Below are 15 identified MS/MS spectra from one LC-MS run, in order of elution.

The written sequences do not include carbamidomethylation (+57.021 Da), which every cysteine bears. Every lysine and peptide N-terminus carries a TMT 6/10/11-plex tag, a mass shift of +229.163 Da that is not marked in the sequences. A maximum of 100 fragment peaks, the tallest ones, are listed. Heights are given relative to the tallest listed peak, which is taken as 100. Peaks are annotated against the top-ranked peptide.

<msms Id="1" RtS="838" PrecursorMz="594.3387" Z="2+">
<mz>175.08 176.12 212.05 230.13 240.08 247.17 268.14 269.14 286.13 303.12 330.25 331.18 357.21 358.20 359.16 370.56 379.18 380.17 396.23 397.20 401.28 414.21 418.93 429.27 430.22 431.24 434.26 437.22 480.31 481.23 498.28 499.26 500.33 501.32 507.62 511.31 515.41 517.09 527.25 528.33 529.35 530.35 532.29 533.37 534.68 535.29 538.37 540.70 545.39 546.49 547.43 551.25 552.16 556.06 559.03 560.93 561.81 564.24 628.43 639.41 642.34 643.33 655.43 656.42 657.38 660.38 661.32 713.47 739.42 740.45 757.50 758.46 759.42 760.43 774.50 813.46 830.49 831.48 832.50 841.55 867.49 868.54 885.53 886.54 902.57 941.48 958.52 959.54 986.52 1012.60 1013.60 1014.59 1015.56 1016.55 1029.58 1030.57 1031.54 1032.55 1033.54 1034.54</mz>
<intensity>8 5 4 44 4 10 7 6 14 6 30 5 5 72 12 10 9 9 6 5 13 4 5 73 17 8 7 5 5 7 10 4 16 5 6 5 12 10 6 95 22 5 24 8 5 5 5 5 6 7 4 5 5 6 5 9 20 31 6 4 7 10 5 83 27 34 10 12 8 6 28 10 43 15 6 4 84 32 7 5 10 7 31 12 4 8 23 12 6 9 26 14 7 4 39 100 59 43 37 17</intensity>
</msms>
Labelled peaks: 175.08 y1; 303.12 y2; 431.24 y3; 532.29 y4; 660.38 y5; 759.42 y6; 380.17 y6++; 830.49 y7; 358.20 b1; 429.27 b2; 528.33 b3; 656.42 b4; 757.50 b5; 885.53 b6; 1013.60 b7; 286.13 y2-NH3; 414.21 y3-NH3; 642.34 y5-H2O; 643.33 y5-NH3; 813.46 y7-NH3; 511.31 b3-NH3; 639.41 b4-NH3; 739.42 b5-H2O; 867.49 b6-H2O; 330.25 a1; 401.28 a2; 500.33 a3; 628.43 a4; 359.16 b1 isotope; 430.22 b2 isotope; 529.35 b3 isotope; 533.37 y4 isotope; 657.38 b4 isotope; 661.32 y5 isotope; 758.46 b5 isotope; 760.43 y6 isotope; 831.48 y7 isotope; 886.54 b6 isotope; 1014.59 b7 isotope
What it could be:
1. QAVQTQQR [very high, 99%]
Theoretical neutral mass: 1186.6621 Da
Error: +0.6 ppm
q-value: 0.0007

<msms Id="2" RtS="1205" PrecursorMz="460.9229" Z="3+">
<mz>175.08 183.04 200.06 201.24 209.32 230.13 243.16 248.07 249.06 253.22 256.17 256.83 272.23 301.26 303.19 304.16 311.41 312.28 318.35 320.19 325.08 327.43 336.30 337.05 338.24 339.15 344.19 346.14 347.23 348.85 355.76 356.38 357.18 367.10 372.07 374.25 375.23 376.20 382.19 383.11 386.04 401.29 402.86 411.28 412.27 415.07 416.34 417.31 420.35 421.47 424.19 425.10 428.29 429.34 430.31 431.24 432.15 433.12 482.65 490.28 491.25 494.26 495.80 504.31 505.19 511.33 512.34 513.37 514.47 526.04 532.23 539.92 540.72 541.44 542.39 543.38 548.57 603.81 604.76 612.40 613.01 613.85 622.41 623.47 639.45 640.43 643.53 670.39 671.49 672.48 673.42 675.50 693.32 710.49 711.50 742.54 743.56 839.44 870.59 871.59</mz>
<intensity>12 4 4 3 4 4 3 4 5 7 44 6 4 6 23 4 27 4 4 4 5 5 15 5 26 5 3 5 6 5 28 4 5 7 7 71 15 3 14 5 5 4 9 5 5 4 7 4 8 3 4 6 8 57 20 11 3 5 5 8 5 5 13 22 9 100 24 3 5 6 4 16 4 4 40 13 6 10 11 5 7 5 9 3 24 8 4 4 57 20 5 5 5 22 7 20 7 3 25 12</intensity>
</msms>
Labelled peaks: 175.08 y1; 303.19 y2; 374.25 y3; 511.33 y4; 256.17 y4++; 639.45 y5; 710.49 y6; 355.76 y6++; 839.44 y7; 301.26 b1; 429.34 b2; 542.39 b3; 671.49 b4; 336.30 b4++; 742.54 b5; 870.59 b6; 504.31 b7++; 539.92 b8++; 603.81 b9++; 622.41 y5-NH3; 514.47 a3; 375.23 y3 isotope; 430.31 b2 isotope; 512.34 y4 isotope; 543.38 b3 isotope; 623.47 y5-NH3 isotope; 640.43 y5 isotope; 672.48 b4 isotope; 711.50 y6 isotope; 743.56 b5 isotope; 871.59 b6 isotope
What it could be:
1. AQLEAQHAQR [very high, 99%]
Theoretical neutral mass: 1379.7473 Da
Error: -0.3 ppm
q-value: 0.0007

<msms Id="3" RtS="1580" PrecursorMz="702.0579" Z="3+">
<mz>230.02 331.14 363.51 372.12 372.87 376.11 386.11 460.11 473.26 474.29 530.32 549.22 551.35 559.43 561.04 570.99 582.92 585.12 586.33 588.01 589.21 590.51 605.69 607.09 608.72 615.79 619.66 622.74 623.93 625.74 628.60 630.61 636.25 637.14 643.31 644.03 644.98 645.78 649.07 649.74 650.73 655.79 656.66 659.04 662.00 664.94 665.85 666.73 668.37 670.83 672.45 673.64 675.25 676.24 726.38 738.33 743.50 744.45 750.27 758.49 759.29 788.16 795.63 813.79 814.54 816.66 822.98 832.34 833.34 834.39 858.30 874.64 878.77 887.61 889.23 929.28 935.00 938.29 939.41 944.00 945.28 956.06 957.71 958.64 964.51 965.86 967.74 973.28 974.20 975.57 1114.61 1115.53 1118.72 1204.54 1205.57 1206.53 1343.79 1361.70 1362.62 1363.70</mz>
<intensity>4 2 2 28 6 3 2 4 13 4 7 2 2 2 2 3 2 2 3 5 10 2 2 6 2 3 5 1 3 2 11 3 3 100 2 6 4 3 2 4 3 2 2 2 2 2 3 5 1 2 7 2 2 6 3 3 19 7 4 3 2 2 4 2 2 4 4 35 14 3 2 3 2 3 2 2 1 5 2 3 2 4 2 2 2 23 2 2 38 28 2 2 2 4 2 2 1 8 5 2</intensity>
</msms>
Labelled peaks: 473.26 y2; 743.50 y4; 372.12 y4++; 637.14 y7++; 758.49 y9++; 822.98 y10++; 887.61 y11++; 331.14 b1; 589.21 b3; 832.34 b5; 623.93 b7++; 1361.70 b8; 738.33 b9++; 726.38 y4-NH3; 628.60 y7-NH3++; 474.29 y2 isotope; 744.45 y4 isotope; 833.34 b5 isotope; 1362.62 b8 isotope
What it could be:
1. TEEQDGKDNRPK [very high, 99%]
Theoretical neutral mass: 2103.1529 Da
Error: -0.5 ppm
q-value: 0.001

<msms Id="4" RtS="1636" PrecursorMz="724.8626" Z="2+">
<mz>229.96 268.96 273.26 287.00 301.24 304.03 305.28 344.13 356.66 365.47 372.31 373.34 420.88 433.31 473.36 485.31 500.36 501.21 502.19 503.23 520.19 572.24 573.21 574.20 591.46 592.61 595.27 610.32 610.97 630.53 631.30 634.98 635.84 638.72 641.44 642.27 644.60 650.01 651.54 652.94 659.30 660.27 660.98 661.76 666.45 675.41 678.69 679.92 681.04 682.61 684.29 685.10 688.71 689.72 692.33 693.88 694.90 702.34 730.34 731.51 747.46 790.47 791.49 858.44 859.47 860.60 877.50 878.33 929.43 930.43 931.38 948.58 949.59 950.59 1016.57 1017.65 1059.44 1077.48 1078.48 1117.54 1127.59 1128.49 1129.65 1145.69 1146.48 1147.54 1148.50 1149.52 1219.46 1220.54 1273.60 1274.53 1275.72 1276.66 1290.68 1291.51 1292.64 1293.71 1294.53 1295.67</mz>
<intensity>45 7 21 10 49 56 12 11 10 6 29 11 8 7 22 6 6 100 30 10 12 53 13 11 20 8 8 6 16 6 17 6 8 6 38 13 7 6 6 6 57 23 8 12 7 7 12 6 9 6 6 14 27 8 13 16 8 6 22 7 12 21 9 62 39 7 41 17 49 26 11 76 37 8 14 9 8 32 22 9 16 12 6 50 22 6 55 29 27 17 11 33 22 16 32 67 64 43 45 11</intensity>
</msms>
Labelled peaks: 304.03 y2; 433.31 y3; 520.19 y4; 591.46 y5; 790.47 y7; 877.50 y8; 948.58 y9; 1077.48 y10; 1148.50 y11; 301.24 b1; 372.31 b2; 501.21 b3; 572.24 b4; 659.30 b5; 730.34 b6; 858.44 b7; 929.43 b8; 1016.57 b9; 1145.69 b10; 1274.53 b11; 1059.44 y10-H2O; 641.44 b5-H2O; 1127.59 b10-H2O; 273.26 a1; 344.13 a2; 473.36 a3; 631.30 a5; 502.19 b3 isotope; 573.21 b4 isotope; 592.61 y5 isotope; 642.27 b5-H2O isotope; 660.27 b5 isotope; 731.51 b6 isotope; 791.49 y7 isotope; 859.47 b7 isotope; 878.33 y8 isotope; 930.43 b8 isotope; 949.59 y9 isotope; 1017.65 b9 isotope; 1078.48 y10 isotope; 1149.52 y11 isotope; 1275.72 b11 isotope
What it could be:
1. AAEASAQASEER [very high, 99%]
Theoretical neutral mass: 1447.7106 Da
Error: +0.0 ppm
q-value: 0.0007

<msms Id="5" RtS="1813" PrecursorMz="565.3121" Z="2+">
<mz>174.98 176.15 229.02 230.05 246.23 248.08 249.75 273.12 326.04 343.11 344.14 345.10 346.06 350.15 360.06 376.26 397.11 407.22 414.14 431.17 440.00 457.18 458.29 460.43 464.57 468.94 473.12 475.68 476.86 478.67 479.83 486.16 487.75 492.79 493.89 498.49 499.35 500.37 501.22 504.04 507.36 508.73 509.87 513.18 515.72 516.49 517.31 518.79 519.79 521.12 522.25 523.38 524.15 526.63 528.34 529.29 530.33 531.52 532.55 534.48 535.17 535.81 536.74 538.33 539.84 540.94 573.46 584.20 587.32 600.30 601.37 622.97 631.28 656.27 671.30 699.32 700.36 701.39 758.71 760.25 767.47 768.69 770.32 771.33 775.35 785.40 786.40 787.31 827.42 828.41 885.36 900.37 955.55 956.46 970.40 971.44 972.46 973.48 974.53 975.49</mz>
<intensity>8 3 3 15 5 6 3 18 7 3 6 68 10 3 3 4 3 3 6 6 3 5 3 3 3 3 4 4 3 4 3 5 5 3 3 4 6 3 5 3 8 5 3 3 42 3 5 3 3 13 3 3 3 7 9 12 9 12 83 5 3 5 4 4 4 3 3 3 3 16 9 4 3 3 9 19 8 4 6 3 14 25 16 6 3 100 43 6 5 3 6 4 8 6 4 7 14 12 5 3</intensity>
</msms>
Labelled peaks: 431.17 y4; 530.33 y5; 601.37 y6; 785.40 y8; 345.10 b1; 529.29 b3; 600.30 b4; 699.32 b5; 770.32 b6; 827.42 b7; 955.55 b8; 343.11 y3-NH3; 671.30 y7-NH3; 767.47 y8-H2O; 501.22 a3; 700.36 b5 isotope; 771.33 b6 isotope; 786.40 y8 isotope
What it could be:
1. DPSAVAGQR [very high, 99%]
Theoretical neutral mass: 1128.6090 Da
Error: +0.5 ppm
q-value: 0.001

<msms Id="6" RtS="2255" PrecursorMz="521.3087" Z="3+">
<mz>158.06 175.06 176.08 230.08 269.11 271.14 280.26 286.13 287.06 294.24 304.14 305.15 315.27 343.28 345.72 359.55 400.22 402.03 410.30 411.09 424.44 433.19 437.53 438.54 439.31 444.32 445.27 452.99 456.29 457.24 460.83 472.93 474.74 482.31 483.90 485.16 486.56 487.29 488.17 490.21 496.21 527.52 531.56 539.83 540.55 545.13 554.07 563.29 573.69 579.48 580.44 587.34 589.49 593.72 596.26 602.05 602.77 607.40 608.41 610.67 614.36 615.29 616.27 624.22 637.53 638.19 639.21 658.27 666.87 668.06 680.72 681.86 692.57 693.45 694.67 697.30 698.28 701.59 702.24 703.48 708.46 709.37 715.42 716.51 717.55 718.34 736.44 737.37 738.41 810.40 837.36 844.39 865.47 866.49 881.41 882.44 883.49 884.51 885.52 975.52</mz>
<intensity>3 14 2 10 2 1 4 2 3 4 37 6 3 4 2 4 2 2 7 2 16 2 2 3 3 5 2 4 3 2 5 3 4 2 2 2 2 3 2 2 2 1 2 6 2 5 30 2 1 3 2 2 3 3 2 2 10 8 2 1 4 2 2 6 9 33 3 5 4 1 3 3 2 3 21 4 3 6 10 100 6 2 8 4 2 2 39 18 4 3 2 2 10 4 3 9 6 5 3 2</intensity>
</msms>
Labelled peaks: 175.06 y1; 456.29 y4; 614.36 y6; 715.42 y7; 975.52 y9; 718.34 b2; 424.44 b3++; 554.07 b6++; 602.77 b7++; 638.19 b8++; 694.67 b9++; 615.29 y6 isotope; 716.51 y7 isotope
What it could be:
1. KMETSAPALR [very high, 99%]
Theoretical neutral mass: 1560.9063 Da
Error: -1.3 ppm
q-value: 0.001

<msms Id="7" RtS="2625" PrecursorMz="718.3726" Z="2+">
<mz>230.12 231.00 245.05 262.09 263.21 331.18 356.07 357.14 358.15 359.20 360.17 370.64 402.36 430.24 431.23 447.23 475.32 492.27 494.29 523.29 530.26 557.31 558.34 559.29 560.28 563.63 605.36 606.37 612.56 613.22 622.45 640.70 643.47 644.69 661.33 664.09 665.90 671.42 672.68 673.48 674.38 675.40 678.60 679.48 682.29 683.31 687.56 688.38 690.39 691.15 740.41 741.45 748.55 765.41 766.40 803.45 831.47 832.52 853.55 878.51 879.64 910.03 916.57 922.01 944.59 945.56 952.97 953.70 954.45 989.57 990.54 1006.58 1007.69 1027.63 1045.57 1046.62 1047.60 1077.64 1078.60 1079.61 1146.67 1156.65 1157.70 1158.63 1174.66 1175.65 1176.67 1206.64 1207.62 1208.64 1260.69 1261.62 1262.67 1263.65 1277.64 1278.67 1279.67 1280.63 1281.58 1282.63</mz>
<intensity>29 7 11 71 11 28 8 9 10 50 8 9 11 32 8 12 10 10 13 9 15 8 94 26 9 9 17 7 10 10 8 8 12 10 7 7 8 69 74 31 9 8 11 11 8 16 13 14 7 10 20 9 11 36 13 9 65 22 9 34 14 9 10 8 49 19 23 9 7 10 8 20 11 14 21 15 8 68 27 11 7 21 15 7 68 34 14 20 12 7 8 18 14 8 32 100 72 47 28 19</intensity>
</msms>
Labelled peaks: 262.09 y2; 492.27 y4; 605.36 y5; 765.41 y6; 878.51 y7; 1006.58 y8; 1077.64 y9; 359.20 b1; 430.24 b2; 558.34 b3; 671.42 b4; 831.47 b5; 944.59 b6; 1045.57 b7; 1174.66 b8; 1261.62 b9; 1027.63 b7-H2O; 1156.65 b8-H2O; 331.18 a1; 402.36 a2; 643.47 a4; 916.57 a6; 1146.67 a8; 530.26 a3 or y9-H2O++; 360.17 b1 isotope; 431.23 b2 isotope; 559.29 b3 isotope; 606.37 y5 isotope; 766.40 y6 isotope; 832.52 b5 isotope; 879.64 y7 isotope; 945.56 b6 isotope; 1007.69 y8 isotope; 1046.62 b7 isotope; 1078.60 y9 isotope; 1157.70 b8-H2O isotope; 1175.65 b8 isotope; 1262.67 b9 isotope
What it could be:
1. EAQLCLTESR [very high, 99%]
Theoretical neutral mass: 1434.7340 Da
Error: -2.3 ppm
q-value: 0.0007

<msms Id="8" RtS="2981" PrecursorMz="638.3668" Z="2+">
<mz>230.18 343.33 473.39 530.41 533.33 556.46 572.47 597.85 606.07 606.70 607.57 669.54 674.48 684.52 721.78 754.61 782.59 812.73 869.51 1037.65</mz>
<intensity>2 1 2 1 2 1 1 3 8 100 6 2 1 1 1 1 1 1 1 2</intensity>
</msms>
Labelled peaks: 343.33 b1; 556.46 b4; 669.54 b5; 782.59 b6
What it could be:
1. IGGVIIM[Oxidation]GDR [high, 90%]
Theoretical neutral mass: 1274.7219 Da
Error: -2.3 ppm
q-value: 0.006

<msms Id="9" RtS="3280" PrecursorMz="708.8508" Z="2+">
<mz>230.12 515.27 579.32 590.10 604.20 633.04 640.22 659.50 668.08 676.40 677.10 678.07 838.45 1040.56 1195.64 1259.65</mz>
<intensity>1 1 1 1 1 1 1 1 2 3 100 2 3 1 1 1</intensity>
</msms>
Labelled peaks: 838.45 y7; 579.32 b3; 676.40 b4
What it could be:
1. M[Oxidation]AMPFFSNAR [high, 85%]
2. MAM[Oxidation]PFFSNAR [very low, 5%]
These differ only in where the modification sits.
Theoretical neutral mass: 1415.6893 Da
Error: -1.6 ppm
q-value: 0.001

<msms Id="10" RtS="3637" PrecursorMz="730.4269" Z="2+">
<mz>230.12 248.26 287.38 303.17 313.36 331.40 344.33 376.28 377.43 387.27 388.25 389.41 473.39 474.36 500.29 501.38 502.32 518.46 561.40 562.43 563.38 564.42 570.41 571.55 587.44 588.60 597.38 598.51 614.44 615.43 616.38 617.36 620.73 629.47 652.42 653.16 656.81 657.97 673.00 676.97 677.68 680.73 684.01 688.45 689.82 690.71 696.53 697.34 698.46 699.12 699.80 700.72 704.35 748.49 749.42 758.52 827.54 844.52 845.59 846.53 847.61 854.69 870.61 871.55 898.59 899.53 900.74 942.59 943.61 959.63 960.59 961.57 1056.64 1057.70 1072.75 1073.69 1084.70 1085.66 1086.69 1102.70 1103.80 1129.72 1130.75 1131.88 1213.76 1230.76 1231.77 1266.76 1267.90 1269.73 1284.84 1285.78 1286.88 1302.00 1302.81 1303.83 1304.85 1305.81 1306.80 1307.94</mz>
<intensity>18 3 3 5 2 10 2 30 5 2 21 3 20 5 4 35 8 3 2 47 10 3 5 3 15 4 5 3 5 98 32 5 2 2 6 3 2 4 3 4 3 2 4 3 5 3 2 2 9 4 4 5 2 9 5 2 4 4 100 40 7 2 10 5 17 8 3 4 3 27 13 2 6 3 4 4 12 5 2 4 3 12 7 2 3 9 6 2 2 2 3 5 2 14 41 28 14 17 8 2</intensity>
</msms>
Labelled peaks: 376.28 y1; 562.43 y2; 748.49 y3; 845.59 y4; 959.63 y5; 1072.75 y6; 1129.72 y7; 331.40 b1; 388.25 b2; 501.38 b3; 615.43 b4; 898.59 b6; 1084.70 b7; 827.54 y4-H2O; 942.59 y5-NH3; 597.38 b4-H2O; 473.39 a3; 587.44 a4; 870.61 a6; 1056.64 a7; 377.43 y1 isotope; 389.41 b2 isotope; 502.32 b3 isotope; 563.38 y2 isotope; 616.38 b4 isotope; 749.42 y3 isotope; 846.53 y4 isotope; 899.53 b6 isotope; 943.61 y5-NH3 isotope; 960.59 y5 isotope; 1085.66 b7 isotope; 1130.75 y7 isotope
What it could be:
1. TGLNPWWK [very high, 99%]
Theoretical neutral mass: 1458.8389 Da
Error: +0.2 ppm
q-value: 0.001

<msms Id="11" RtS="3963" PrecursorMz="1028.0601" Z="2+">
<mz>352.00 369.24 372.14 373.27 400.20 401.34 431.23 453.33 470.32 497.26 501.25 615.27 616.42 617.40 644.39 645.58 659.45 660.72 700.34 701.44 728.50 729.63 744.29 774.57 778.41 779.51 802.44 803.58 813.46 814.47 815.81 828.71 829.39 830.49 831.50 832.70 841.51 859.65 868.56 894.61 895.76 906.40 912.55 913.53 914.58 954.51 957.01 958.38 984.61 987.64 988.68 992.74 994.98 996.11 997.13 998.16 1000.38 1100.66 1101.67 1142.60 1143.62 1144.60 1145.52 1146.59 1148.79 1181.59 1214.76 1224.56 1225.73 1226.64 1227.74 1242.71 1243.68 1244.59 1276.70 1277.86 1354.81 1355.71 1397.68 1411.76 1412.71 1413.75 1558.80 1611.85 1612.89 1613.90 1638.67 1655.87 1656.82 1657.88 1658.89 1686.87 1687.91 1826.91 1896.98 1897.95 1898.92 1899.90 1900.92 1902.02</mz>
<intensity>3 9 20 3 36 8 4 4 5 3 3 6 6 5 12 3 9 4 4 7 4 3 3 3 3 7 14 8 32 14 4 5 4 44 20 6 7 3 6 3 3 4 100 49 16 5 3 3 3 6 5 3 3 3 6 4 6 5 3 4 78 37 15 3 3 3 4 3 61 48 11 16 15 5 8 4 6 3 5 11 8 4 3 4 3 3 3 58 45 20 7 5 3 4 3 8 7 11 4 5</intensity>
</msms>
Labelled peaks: 369.24 y3; 470.32 y4; 617.40 y5; 813.46 y7; 912.55 y8; 1225.73 y11; 1354.81 y12; 1411.76 y13; 1558.80 y14; 1655.87 y15; 400.20 b2; 497.26 b3; 644.39 b4; 701.44 b5; 830.49 b6; 1143.62 b9; 1242.71 b10; 1686.87 b14; 453.33 y4-NH3; 894.61 y8-H2O; 616.42 a4; 802.44 a6; 401.34 b2 isotope; 645.58 b4 isotope; 814.47 y7 isotope; 831.50 b6 isotope; 913.53 y8 isotope; 1144.60 b9 isotope; 1226.64 y11 isotope; 1243.68 b10 isotope; 1355.71 y12 isotope; 1412.71 y13 isotope; 1656.82 y15 isotope; 1687.91 b14 isotope
What it could be:
1. GLPFGEPTDVPVFTPPR [very high, 99%]
Theoretical neutral mass: 2054.1040 Da
Error: +0.8 ppm
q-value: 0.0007

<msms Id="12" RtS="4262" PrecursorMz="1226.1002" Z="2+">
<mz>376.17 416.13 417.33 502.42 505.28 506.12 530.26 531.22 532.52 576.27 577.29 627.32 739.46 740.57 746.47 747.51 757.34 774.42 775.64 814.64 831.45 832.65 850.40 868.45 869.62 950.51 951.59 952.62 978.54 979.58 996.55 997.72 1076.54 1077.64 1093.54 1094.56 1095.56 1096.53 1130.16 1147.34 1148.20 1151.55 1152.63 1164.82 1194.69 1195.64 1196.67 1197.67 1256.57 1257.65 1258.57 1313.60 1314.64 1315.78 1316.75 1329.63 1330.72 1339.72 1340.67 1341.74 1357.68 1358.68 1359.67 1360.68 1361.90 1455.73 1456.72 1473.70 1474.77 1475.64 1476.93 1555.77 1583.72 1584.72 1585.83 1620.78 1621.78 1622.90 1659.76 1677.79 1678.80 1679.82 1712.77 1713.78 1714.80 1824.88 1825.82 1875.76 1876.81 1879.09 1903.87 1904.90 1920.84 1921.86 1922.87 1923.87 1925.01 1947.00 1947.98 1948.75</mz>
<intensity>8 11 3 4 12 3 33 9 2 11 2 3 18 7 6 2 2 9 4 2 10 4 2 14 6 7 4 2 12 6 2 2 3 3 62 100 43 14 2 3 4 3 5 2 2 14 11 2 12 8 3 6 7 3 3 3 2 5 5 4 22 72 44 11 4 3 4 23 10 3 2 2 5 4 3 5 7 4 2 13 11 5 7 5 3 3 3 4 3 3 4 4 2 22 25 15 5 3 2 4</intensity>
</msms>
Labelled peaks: 376.17 y1; 505.28 y2; 576.27 y3; 739.46 y4; 868.45 y5; 1094.56 y7; 1195.64 y8; 1358.68 y9; 1473.70 y10; 1620.78 y11; 1677.79 y12; 1824.88 y13; 1921.86 y14; 416.13 b1; 530.26 b2; 627.32 b3; 774.42 b4; 831.45 b5; 978.54 b6; 1093.54 b7; 1256.57 b8; 1357.68 b9; 1583.72 b11; 1712.77 b12; 1875.76 b13; 1947.00 b14; 850.40 y5-H2O; 1455.73 y10-H2O; 1456.72 y10-NH3; 1659.76 y12-H2O; 1903.87 y14-H2O; 757.34 b4-NH3; 1339.72 b9-H2O; 502.42 a2; 746.47 a4; 950.51 a6; 1329.63 a9; 1555.77 a11; 506.12 y2 isotope; 531.22 b2 isotope; 577.29 y3 isotope; 740.57 y4 isotope; 832.65 b5 isotope; 869.62 y5 isotope; 1095.56 y7 isotope; 1196.67 y8 isotope; 1257.65 b8 isotope; 1359.67 y9 isotope; 1474.77 y10 isotope; 1584.72 b11 isotope; 1678.80 y12 isotope; 1713.78 b12 isotope; 1825.82 y13 isotope; 1876.81 b13 isotope; 1922.87 y14 isotope; 1947.98 b14 isotope
What it could be:
1. WNPFGFDYTPEEYAEK [very high, 99%]
Theoretical neutral mass: 2450.1836 Da
Error: +0.9 ppm
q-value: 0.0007

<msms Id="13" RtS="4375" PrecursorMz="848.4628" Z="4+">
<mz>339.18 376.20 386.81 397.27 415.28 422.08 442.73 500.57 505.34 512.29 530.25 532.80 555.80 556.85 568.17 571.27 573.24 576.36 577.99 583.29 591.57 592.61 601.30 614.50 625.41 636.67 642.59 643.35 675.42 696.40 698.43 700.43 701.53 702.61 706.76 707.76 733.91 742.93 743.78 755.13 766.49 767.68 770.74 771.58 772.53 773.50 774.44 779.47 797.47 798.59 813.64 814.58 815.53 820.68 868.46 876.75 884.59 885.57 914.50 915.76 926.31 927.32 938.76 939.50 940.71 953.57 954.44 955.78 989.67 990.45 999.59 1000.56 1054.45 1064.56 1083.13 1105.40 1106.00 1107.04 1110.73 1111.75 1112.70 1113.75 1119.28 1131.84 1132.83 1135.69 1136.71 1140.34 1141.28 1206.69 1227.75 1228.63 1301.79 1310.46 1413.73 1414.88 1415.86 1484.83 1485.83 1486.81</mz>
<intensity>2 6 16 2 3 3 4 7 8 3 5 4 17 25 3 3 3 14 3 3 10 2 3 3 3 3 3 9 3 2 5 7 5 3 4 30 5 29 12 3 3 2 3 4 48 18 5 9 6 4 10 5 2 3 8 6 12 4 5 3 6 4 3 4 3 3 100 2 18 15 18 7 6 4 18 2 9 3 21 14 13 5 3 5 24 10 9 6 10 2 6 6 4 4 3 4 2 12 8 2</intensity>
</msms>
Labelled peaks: 505.34 y2; 576.36 y3; 675.42 y4; 772.53 y5; 386.81 y5++; 1110.73 y9; 555.80 y9++; 591.57 y10++; 820.68 y14++; 954.44 y17++; 989.67 y18++; 1140.34 y21++; 700.43 b4; 813.64 b5; 884.59 b6; 999.59 b7; 556.85 b8++; 1227.75 b9; 1413.73 b11; 707.76 b11++; 1484.83 b12; 742.93 b12++; 1106.00 b19++; 1141.28 b20++; 773.50 y5 isotope; 814.58 b5 isotope; 885.57 b6 isotope; 1000.56 b7 isotope; 1111.75 y9 isotope; 1485.83 b12 isotope
What it could be:
1. LLDELADLDGEAPVAVEETAPVAAPVAEK [very high, 99%]
Theoretical neutral mass: 3389.8223 Da
Error: -0.1 ppm
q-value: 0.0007

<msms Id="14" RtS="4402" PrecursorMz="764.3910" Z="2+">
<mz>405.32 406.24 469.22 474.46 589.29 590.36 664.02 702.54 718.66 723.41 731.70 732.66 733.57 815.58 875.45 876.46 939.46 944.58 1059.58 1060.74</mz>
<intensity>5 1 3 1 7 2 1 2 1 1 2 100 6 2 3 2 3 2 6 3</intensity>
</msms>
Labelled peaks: 469.22 y3; 939.46 y7; 589.29 b3; 815.58 b5; 944.58 b6; 1059.58 b7; 590.36 b3 isotope; 1060.74 b7 isotope
What it could be:
1. MLDILEDFM[Oxidation]R [high, 90%]
Theoretical neutral mass: 1526.7676 Da
Error: -0.1 ppm
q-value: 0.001

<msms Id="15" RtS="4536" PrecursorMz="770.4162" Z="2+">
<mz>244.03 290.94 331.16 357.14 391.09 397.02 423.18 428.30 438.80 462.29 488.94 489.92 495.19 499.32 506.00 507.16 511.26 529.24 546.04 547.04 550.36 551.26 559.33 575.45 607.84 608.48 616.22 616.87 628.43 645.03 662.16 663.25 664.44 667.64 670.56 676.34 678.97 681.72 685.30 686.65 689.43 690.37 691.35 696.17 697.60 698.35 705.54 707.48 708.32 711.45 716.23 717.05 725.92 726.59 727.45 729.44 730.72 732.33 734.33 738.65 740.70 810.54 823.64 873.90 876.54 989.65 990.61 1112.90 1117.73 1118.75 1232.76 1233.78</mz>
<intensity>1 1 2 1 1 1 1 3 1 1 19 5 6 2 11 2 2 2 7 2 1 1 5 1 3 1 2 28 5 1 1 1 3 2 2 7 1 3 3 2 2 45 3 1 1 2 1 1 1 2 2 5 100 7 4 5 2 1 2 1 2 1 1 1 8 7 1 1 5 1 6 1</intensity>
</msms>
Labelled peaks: 664.44 y6; 428.30 b2; 628.43 b4; 729.44 b5; 876.54 b6; 989.65 b7; 1117.73 b8; 1232.76 b9; 990.61 b7 isotope; 1118.75 b8 isotope; 1233.78 b9 isotope
What it could be:
1. VVAETFLQDFAA [high, 90%]
Theoretical neutral mass: 1538.8183 Da
Error: -0.3 ppm
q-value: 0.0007

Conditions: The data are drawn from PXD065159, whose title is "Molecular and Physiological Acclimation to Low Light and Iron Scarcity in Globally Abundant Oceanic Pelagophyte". This one is from Pelagomonas calceolata. Recorded for this sample: strain: CCMP1756; material: cells; medium: Aquil synthetic seawater; mixed conditions: iron replete, deplete and resupply at high and low light, day and night, plus pooled reference; fraction: 3. Digestion enzyme: trypsin. Mass spectrometer LTQ Orbitrap Velos, fragmentation CID. Fragment tolerance: 0.5 m/z.